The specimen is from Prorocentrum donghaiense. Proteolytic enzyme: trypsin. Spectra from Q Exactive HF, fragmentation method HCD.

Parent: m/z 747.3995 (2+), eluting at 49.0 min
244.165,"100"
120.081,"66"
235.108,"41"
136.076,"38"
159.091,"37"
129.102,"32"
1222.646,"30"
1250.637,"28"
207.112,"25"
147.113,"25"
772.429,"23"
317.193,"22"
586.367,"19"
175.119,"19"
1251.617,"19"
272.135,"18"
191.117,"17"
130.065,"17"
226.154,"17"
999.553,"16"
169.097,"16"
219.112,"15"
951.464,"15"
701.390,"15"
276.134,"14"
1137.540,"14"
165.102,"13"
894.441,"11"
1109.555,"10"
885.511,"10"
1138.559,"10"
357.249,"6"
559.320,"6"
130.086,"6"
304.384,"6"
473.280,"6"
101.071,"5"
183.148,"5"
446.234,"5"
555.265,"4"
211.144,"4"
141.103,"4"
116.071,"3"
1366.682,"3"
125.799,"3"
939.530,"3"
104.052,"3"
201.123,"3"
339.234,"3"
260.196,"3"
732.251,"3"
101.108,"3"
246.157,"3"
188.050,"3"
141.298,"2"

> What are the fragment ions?
147.113 (y1) | 244.165 (y2) | 357.249 (y3) | 939.530 (y8) | 1222.646 (y10) | 272.135 (b2) | 555.265 (b4) | 894.441 (b7) | 951.464 (b8) | 1137.540 (b9) | 1250.637 (b10) | 129.102 (y1-H2O) | 130.086 (y1-NH3) | 226.154 (y2-H2O) | 1109.555 (a9) | 101.108 (imm K) | 159.091 (imm W)

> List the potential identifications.
RDPWPLEGWLPK
Confidence: 0.99
Alternative assignments: nothing close

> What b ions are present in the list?
b2, b4, b7, b8, b9 and b10.

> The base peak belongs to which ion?
For m/z 244.165, the assignment is y2: the last 2 residues (PK), charge 1+.